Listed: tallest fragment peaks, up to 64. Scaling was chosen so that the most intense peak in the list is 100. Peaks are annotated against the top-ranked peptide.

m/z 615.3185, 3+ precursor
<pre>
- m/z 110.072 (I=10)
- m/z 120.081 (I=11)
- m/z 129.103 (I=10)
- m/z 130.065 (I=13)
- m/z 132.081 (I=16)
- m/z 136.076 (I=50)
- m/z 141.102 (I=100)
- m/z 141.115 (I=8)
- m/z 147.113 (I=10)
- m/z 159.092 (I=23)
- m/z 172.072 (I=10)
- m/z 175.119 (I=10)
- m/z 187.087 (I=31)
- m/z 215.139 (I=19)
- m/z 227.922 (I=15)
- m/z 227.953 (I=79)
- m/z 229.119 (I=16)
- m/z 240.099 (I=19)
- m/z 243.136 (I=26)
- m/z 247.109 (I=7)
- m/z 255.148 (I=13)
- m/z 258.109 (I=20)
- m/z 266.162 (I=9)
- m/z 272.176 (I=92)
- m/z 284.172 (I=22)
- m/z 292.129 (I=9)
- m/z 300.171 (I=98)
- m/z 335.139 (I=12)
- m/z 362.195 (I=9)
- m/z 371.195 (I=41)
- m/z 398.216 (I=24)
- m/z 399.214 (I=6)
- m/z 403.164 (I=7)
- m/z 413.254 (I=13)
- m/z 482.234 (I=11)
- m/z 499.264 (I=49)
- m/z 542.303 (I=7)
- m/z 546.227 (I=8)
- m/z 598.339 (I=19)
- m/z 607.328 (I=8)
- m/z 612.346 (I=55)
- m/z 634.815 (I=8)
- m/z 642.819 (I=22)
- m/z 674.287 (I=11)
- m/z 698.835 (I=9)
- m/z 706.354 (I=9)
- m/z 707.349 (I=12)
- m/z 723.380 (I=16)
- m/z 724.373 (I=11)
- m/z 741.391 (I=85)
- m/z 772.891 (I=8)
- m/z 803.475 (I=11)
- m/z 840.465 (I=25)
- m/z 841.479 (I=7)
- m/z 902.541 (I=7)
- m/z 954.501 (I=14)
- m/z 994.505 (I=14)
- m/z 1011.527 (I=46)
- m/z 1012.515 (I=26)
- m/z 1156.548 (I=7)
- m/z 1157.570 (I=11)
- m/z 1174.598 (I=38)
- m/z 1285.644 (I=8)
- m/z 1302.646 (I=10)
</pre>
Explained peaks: Imm-H 110.072, y1-H2O 129.103, Imm-Y 136.076, y1 147.113, Imm-W 159.092, int(GN) 172.072, int(IT) 215.139, int(VE) 229.119, int(EQ-H2O) 240.099, int(IE) 243.136, int(EQ) 258.109, y2-H2O 266.162, a2 272.176, y2 284.172, int(QY) 292.129, b2 300.171, y6-H2O++ 362.195, y6++ 371.195, y3 398.216, b3 413.254, y4-NH3 482.234, y4 499.264, b4 542.303, y5 612.346, y11-H2O++ 642.819, y12-H2O++ 707.349, y6-H2O 723.380, y6-NH3 724.373, y6 741.391, y13++ 772.891, y7 840.465, y8 954.501, y9-NH3 994.505, y9 1011.527, y10-NH3 1157.570, y10 1174.598, y11 1302.646
Likeliest peptide: LWIEQYGNVEITNHK - confident
PTMs: none
Chemical formula: C84H126N22O25
Mass error: +3.9 ppm
Share of listed intensity explained: 67%
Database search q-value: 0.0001
Precursor neutral mass: 1842.934 Da

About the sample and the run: The study's record names Mus musculus and Heterocephalus glaber. Sample conditions: extract: in-gel tryptic digest. Proteins were proteolysed with trypsin. For these measurements the instrument was Orbitrap Exploris 480 and fragmentation was done by HCD.